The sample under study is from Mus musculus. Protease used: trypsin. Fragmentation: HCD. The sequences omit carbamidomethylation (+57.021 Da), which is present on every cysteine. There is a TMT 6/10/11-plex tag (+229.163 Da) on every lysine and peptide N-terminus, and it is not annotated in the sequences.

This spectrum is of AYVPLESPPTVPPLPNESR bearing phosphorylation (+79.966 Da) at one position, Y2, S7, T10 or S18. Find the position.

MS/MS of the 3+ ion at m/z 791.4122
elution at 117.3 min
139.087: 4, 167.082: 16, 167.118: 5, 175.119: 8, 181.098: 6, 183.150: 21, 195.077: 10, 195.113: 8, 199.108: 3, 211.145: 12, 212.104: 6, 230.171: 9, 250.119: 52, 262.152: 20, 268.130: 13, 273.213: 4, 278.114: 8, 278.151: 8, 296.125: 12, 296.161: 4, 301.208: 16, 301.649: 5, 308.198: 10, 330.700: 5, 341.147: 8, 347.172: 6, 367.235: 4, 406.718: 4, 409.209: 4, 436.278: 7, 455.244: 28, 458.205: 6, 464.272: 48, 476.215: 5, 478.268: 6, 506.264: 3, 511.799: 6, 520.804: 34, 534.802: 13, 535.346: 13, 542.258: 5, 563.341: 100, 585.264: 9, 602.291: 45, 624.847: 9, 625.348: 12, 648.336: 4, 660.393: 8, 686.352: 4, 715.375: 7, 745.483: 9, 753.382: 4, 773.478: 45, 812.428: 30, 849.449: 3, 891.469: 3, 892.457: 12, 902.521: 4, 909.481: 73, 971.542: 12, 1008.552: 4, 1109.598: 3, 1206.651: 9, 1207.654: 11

The evidence from y10 at 1109.598 and y11 at 1206.651 fits S7 and not T10. Ion(s) b2 at 464.272, b3 at 563.341 and b5 at 773.478: match for S7, no match for Y2. Take y5 at 602.291, y7 at 812.428 and y8 at 909.481: this evidence fits S7 and not S18. AYVPLES(+79.97)PPTVPPLPNESR, with S7 as the site.

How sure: 99%
Assigned peaks: [(175.119, "y1"), (262.152, "y2"), (602.291, "y5"), (301.649, "y5++"), (715.375, "y6"), (812.428, "y7"), (406.718, "y7++"), (909.481, "y8"), (455.244, "y8++"), (1008.552, "y9"), (1109.598, "y10"), (1206.651, "y11"), (301.208, "b1"), (464.272, "b2"), (563.341, "b3"), (660.393, "b4"), (773.478, "b5"), (902.521, "b6"), (585.264, "y5-NH3"), (891.469, "y8-H2O"), (892.457, "y8-NH3"), (971.542, "b7-H3PO4"), (273.213, "a1"), (436.278, "a2"), (535.346, "a3"), (745.483, "a5"), (167.118, "int(PP-CO)"), (181.098, "int(PT-H2O)"), (183.150, "int(PL-CO)"), (195.113, "int(PP)"), (199.108, "int(PT)"), (211.145, "int(PL)"), (212.104, "int(PN)"), (278.151, "int(PPT-H2O)"), (296.161, "int(PPT)"), (308.198, "int(PPL)"), (341.147, "int(PNE)"), (648.336, "int(PPLPNE)"), (230.171, "intact tag"), (1207.654, "y11 isotope")]